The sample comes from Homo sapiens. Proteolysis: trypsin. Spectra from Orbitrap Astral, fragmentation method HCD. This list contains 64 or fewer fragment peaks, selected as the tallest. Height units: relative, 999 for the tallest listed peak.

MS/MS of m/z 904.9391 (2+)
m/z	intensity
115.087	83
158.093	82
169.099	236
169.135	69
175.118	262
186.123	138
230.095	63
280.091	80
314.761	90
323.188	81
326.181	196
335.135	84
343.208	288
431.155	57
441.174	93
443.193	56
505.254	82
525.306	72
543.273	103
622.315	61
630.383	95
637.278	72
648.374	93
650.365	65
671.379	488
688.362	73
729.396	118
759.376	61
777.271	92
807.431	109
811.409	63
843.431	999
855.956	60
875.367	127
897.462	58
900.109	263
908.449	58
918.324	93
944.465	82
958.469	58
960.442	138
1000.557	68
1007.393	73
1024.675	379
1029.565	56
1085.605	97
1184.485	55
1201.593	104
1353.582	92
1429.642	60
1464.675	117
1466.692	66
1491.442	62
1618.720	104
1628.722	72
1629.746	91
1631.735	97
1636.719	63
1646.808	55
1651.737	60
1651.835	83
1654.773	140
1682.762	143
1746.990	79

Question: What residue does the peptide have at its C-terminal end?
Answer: The residue is arginine (R).

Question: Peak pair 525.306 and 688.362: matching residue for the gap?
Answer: The match is tyrosine (Y): gap 163.056, residue mass 163.063.

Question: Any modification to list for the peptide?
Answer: Yes - a TMTpro tag on the N-terminus and deamidation on N5.

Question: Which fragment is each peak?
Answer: y1 +R (175.118), y3 +PA (343.208), y7 (671.379), y9 +GD (843.431), y10 +N[Deamidated] (958.469), b2 +[TMTpro]-GY (525.306), b3 +Y (688.362), b10 (1353.582), b11 +L (1466.692), y1-NH3 (158.093), y3-NH3 (326.181), y13-H2O (1429.642)

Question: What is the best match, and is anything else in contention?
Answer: [TMTpro]-GYYYN[Deamidated]GDSAGLPAR
How sure: confident, 99%